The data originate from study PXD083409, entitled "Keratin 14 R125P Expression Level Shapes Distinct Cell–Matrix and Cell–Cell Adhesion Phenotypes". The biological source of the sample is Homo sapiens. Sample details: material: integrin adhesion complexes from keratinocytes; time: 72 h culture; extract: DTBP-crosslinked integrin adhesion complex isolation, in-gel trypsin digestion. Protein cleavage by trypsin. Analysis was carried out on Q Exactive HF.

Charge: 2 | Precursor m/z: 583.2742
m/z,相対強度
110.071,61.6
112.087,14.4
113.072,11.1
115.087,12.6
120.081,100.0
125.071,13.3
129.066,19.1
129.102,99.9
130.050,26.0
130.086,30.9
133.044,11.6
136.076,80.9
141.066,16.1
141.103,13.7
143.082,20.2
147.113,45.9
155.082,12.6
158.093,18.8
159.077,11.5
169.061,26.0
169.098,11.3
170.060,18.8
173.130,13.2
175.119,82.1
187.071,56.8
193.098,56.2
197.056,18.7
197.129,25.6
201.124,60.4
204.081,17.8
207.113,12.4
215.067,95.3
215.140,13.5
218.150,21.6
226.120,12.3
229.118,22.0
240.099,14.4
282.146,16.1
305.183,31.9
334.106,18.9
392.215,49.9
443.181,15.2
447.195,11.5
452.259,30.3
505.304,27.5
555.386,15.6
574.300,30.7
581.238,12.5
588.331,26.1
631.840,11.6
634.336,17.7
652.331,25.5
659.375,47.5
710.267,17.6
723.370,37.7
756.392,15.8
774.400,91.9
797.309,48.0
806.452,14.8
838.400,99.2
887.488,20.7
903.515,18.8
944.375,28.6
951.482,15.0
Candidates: {"[Acetyl]-GDIDAM[Oxidation]ISSAK": 0.85}
Mods: acetylation on the N-terminus and oxidation on M6
Share of listed intensity explained: 46%
Annotated peaks:
y1	147.113
y2	218.150
y3	305.183
y4	392.215
y5	505.304
y6	652.331
y7	723.370
y8	838.400
y9	951.482
b2	215.067
b4	443.181
y1-H2O	129.102
y1-NH3	130.086
y2-NH3	201.124
y7-CH4SO	659.375
y8-CH4SO	774.400
y9-CH4SO	887.488
b2-H2O	197.056
a2	187.071
int(DAM[Oxidation])	334.106
int(IDAM[Oxidation])	447.195